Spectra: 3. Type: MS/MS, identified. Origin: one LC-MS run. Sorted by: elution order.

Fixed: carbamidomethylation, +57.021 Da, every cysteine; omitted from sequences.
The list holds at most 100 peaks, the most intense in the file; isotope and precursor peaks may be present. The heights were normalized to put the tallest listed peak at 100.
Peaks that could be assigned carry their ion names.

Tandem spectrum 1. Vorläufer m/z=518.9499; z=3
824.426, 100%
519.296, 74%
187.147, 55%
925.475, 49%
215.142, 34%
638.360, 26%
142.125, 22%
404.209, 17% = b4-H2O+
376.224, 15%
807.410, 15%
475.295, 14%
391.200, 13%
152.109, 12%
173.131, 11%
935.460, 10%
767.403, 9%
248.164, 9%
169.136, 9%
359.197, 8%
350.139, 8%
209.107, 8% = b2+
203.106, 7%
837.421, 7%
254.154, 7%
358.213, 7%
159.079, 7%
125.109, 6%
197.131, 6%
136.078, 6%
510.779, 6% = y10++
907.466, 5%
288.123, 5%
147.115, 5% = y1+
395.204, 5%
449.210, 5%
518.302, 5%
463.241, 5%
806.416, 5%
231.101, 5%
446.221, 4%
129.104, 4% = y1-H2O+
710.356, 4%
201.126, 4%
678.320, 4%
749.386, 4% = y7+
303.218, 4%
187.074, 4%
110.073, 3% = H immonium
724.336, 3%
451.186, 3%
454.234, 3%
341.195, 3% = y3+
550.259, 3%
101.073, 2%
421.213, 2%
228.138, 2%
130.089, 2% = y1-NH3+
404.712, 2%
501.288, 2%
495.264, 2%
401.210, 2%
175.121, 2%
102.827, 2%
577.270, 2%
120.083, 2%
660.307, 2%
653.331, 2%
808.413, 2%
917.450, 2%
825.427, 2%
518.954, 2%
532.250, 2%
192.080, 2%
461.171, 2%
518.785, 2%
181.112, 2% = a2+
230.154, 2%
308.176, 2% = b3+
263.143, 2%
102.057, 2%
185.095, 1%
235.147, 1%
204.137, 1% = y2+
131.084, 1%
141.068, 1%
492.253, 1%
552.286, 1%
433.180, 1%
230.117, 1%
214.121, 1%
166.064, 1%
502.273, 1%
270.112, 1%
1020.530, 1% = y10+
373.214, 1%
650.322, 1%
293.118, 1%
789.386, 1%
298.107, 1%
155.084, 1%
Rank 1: AHVNIGTIGHVDHGK (0.90)
Bonds covered: 7 of 14
From protein: Elongation factor Tu (tuf, A0A2R7ZTT3)
Precursor neutral mass: 1553.828 Da
Probably co-isolated: LTGEYVQTK [z=2] - b2+ 215.14, y2+ 248.16, y3+ 376.22, b4+ 401.21, y4+ 475.30, y5+ 638.36, y6+ 767.40, y7+ 824.43, y8+ 925.48

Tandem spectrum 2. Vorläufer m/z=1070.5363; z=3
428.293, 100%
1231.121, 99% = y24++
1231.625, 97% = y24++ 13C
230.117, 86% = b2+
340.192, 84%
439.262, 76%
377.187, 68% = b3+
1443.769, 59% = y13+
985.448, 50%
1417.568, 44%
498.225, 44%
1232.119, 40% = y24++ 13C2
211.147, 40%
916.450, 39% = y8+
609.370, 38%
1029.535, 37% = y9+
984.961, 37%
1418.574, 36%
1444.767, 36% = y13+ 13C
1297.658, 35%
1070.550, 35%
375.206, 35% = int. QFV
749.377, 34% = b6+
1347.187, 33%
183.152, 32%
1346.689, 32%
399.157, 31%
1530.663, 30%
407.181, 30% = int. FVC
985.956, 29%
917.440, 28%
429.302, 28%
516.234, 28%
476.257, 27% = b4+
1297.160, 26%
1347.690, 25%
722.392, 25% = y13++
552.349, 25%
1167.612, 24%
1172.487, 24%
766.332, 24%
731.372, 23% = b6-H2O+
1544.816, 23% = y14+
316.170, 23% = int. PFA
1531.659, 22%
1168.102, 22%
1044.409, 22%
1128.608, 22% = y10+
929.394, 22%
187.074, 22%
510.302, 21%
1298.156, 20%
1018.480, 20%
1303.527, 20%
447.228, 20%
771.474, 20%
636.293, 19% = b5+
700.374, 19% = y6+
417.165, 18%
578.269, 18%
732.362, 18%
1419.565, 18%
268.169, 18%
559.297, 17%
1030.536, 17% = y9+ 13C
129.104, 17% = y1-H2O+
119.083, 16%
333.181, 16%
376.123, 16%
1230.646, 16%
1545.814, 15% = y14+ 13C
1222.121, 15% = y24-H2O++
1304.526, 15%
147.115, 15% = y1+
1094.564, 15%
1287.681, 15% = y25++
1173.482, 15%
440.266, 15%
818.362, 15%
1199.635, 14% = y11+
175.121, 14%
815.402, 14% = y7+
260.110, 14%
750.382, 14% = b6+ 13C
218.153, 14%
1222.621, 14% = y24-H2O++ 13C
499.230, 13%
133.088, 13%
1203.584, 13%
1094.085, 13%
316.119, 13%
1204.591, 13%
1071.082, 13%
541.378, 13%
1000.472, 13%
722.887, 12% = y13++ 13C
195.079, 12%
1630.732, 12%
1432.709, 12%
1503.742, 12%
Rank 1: TQFVCIPTTSGTGSEVTPFAVITDSETHVK (0.90)
Bonds covered: 14 of 29
Precursor neutral mass: 3208.587 Da
Probably co-isolated: GIPLEVINMQDYGMMNGEK [z=2] - b3+ 268.17, y3+ 333.18, y4+ 447.23, b5+ 510.30, y5+ 578.27, b6+ 609.37, y7+ 766.33, y8+ 929.39, y10+ 1172.49, y11+ 1303.53, y12+ 1417.57, y13+ 1530.66

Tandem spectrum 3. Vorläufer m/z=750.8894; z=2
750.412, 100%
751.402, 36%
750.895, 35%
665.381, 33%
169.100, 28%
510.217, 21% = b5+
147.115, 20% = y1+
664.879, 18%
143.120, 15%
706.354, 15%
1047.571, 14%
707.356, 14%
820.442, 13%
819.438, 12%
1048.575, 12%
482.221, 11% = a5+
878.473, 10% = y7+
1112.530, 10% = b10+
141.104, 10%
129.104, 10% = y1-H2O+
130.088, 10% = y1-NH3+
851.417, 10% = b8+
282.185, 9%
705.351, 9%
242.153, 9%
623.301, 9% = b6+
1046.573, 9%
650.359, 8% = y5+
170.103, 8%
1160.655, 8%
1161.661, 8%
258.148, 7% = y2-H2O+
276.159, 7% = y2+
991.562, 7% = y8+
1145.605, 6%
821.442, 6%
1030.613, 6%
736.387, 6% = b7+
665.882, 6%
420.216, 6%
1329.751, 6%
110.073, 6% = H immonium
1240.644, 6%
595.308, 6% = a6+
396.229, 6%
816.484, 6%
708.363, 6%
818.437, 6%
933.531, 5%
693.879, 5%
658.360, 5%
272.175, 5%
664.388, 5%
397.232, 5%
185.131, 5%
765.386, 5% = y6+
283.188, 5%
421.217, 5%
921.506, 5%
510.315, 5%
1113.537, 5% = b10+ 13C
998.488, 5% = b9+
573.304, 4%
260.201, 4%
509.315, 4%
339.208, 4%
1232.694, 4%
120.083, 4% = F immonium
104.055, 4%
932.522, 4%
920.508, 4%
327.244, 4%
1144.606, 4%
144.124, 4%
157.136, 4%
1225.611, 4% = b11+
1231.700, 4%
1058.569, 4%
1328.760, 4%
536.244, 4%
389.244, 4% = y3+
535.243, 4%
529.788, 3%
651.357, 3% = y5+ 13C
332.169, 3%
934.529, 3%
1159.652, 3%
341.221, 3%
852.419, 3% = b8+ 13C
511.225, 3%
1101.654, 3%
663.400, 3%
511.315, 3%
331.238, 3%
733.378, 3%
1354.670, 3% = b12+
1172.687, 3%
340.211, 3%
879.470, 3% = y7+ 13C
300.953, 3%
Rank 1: [Gln->pyro-Glu]-QFGGHILDFNLEK (0.99)
Bonds covered: 8 of 12
From protein: Alpha-acetolactate decarboxylase (budA, A0A7Z8CWG5)
Precursor neutral mass: 1499.764 Da

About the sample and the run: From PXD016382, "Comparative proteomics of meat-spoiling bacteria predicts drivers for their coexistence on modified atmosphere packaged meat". Peptides were produced with trypsin as the protease. For these measurements the instrument was Q Exactive HF-X and fragmentation was done by HCD.